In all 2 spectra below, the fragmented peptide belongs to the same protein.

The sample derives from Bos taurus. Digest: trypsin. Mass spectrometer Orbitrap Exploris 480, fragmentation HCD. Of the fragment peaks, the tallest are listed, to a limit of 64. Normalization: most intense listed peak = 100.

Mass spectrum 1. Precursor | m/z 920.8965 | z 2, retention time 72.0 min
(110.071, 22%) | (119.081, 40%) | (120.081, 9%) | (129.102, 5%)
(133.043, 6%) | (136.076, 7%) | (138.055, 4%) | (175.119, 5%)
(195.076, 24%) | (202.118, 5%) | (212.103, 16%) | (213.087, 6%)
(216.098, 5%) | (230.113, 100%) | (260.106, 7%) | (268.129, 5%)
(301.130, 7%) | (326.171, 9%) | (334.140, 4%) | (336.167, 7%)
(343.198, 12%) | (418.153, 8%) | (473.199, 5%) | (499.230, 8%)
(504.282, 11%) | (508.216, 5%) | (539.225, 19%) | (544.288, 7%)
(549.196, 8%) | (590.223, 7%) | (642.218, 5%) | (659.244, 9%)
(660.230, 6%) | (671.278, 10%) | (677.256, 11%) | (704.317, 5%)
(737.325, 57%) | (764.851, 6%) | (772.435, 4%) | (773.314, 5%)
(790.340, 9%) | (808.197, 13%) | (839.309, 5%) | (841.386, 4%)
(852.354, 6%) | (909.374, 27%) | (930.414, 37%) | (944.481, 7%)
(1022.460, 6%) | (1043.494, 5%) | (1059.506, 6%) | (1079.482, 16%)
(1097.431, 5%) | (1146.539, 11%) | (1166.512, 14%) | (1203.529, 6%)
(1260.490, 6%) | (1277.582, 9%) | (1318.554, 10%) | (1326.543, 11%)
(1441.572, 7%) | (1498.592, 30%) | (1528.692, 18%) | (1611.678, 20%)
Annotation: 230.113 b2+; 737.325 y6+; 1498.592 y14+; 909.374 y8+; 110.071 H immonium; 1611.678 y15+; 539.225 y4+; 212.103 b2-H2O+; 1079.482 y10+; 1166.512 y11+; 343.198 b3+; 1326.543 y12+; 326.171 b3-NH3+; 499.230 int. PTHY; 1441.572 y13+; 301.130 int. HY; 336.167 int. PTH; 136.076 Y immonium; 213.087 b2-NH3+; 852.354 y7+; 133.043 C(cam) immonium; 1022.460 y9+; 202.118 a2+
Match: TQLGDC(+57.02)SGIGDPTHYGY
Reliability: firm, 99%
Alternative assignments: none in contention

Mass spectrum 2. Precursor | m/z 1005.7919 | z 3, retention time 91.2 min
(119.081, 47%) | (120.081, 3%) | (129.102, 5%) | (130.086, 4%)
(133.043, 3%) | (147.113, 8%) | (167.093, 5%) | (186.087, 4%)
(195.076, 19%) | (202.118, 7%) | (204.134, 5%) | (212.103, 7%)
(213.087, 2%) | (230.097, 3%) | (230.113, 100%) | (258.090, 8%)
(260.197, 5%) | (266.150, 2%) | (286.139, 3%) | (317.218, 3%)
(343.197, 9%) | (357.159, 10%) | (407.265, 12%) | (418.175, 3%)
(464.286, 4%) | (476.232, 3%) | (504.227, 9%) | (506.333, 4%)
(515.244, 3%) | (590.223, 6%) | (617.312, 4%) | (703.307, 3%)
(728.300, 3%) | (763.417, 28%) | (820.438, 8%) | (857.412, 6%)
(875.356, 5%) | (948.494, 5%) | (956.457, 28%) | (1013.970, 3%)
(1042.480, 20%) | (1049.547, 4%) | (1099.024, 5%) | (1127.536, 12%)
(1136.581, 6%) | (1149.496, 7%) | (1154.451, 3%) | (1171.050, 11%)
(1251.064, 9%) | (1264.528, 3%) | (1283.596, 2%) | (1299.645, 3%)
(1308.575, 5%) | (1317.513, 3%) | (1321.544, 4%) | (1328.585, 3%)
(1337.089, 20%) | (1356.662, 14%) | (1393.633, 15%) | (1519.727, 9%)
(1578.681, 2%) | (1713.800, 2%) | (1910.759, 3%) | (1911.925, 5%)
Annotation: 230.113 b2+; 956.457 y16++; 763.417 y6+; 1337.089 y24++; 1042.480 y18++; 1393.633 y25++; 1356.662 y12+; 407.265 y3+; 1127.536 y20++; 1171.050 y21++; 357.159 int. PC(+57.02)V; 343.197 b3+; 1519.727 y13+; 1251.064 y22++; 504.227 int. PC(+57.02)VF; 258.090 int. PC(+57.02); 147.113 y1+; 212.103 b2-H2O+; 202.118 a2+; 1136.581 y10+; 857.412 y14++; 260.197 y2+; 948.494 y8+; 204.134 y3++; 1099.024 y19++; 1308.575 y23++; 129.102 y1-H2O+; 617.312 int. PC(+57.02)VFI; 186.087 int. GQ; 1049.547 y9+; 130.086 y1-NH3+; 506.333 y4+; 120.081 F immonium; 1013.970 y17++; 230.097 int. PC(+57.02)-CO; 286.139 int. LGD; 418.175 int. C(+57.02)SGI; 1328.585 y24-NH3++; 133.043 C(cam) immonium; 515.244 b5+; 1299.645 y11+; 1713.800 y14+; 213.087 b2-NH3+
Match: TQLGDC(+57.02)SGIGDPTH(+57.02)YGYSTGQPC(+57.02)VFIK
Reliability: good, 90%
Alternative assignments: none in contention

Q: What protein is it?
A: Sodium/potassium-transporting ATPase subunit beta-2 (ATP1B2, Q28030).

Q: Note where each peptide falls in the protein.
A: TQLGDCSGIGDPTHYGY (155-171), TQLGDCSGIGDPTHYGYSTGQPCVFIK (155-181).

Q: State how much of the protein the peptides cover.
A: In residues: 27 of 290, or 9%.